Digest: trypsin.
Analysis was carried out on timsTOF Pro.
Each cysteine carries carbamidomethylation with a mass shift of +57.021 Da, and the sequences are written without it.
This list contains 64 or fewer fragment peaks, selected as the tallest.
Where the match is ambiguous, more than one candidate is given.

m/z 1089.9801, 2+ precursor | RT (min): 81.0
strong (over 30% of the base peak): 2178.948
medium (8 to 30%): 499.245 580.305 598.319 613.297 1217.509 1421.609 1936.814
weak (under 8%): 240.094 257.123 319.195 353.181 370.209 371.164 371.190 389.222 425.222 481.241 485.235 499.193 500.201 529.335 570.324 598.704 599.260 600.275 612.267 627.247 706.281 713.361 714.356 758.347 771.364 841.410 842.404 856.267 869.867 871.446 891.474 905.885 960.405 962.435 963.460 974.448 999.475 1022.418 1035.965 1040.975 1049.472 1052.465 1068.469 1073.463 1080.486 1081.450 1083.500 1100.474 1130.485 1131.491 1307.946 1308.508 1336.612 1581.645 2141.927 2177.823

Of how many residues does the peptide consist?
It contains 18 residues.

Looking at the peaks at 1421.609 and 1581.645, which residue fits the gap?
Taking the difference yields 160.036, in agreement with cysteine (C) with carbamidomethylation, residue mass 160.031.

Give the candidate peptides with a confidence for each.
EIQQVCGFSCEDITSMFK
Confidence: 99%

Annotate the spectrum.
353.181 is b3-H2O, 370.209 is IQQ internal, 371.190 is b3, 425.222 is y3, 481.241 is b4-H2O, 499.245 is b4, 570.324 is a5, 580.305 is b5-H2O, 598.319 is b5, 613.297 is y5, 758.347 is b6, 841.410 is y7, 960.405 is y16-NH3²⁺, 962.435 is b8, 1049.472 is b9, 1081.450 is parent-NH3²⁺, 1130.485 is y9, 1131.491 is y9 M+1, 1217.509 is y10, 1421.609 is y12, 1581.645 is y13, 1936.814 is y16, 2178.948 is parent

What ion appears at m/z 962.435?
The peak at m/z 962.435 is b8: the first 8 residues (EIQQVCGF), charge 1+.

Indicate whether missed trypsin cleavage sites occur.
Count: 0.